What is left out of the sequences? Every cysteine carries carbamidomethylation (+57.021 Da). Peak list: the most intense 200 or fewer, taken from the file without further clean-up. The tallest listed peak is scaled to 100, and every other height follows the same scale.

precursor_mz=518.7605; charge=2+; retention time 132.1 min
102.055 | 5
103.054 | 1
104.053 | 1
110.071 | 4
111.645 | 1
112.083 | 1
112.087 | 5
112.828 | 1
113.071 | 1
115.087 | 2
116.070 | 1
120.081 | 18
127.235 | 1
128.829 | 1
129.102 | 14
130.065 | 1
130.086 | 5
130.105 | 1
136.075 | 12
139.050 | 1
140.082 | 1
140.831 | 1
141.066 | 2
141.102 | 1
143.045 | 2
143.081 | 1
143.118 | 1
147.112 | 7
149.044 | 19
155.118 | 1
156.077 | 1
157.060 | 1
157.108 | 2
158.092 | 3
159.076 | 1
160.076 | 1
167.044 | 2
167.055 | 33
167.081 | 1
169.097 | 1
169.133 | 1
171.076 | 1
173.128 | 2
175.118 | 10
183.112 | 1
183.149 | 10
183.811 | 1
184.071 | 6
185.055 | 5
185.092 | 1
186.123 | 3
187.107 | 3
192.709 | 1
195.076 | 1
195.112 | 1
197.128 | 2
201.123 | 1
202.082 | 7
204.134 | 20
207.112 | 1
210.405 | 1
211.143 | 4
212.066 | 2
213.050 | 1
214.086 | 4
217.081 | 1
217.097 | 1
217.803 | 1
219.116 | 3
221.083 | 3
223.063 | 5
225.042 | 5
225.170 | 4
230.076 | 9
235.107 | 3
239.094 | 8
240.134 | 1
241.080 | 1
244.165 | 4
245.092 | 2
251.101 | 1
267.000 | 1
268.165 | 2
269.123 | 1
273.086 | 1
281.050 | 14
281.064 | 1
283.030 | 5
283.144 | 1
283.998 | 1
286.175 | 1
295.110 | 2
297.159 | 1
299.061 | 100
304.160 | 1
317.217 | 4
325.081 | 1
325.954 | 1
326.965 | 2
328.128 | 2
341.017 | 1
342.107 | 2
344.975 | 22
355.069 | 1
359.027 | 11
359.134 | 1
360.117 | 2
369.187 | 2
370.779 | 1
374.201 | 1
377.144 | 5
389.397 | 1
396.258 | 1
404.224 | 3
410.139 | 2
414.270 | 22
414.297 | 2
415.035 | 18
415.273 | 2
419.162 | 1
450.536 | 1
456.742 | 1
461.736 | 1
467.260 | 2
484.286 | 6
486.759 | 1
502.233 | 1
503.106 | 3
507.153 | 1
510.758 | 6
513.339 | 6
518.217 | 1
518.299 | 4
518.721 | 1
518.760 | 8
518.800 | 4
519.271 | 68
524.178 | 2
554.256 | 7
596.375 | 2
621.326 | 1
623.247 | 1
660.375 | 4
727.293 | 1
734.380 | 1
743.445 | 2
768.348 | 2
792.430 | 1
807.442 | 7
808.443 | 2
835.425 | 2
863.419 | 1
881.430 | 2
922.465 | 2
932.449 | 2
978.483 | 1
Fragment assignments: 104.053: Imm-M; 120.081: Imm-F; 129.102: y1-18; 130.086: y1-17; 130.105: y1-18 isotope; 147.112: y1; 186.123: y2-18; 187.107: y2-17; 202.082: a2; 204.134: y2; 212.066: b2-18; 213.050: b2-17; 230.076: b2; 268.165: internal PIG; 317.217: y3; 359.134: b3-18; 360.117: b3-17; 377.144: b3; 396.258: y4-18; 404.224: y7^2+; 410.139: internal DFM[Oxidation]; 414.270: y4; 415.273: y4 isotope; 461.736: y8^2+; 486.759: parent-64^2+; 507.153: b4-17; 513.339: y5; 518.760: parent^2+; 524.178: b4; 596.375: y6-64; 623.247: b5; 660.375: y6; 743.445: y7-64; 807.442: y7; 808.443: y7 isotope; 922.465: y8
Leading candidate: NDFM[Oxidation]VPIGK, 0.99
PTMs: oxidation on M4
Calculated monoisotopic mass: 1035.5059 Da
Precursor mass error: +0.5 ppm
Share of listed intensity explained: 25%
Bond coverage: 8 of 8
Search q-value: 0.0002
Order taken from the database: none

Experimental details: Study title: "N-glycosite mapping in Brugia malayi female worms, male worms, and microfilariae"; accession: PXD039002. The sample was prepared from Brugia malayi. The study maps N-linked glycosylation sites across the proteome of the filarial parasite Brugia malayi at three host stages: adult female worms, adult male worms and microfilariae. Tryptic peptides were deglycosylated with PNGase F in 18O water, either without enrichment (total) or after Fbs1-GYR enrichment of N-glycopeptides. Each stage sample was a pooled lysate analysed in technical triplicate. The sample: material: whole worms; time: adult male; treatment: PNGase F deglycosylation in 18O water; extract: total tryptic peptides (no enrichment). Digested with trypsin. Run on Q Exactive.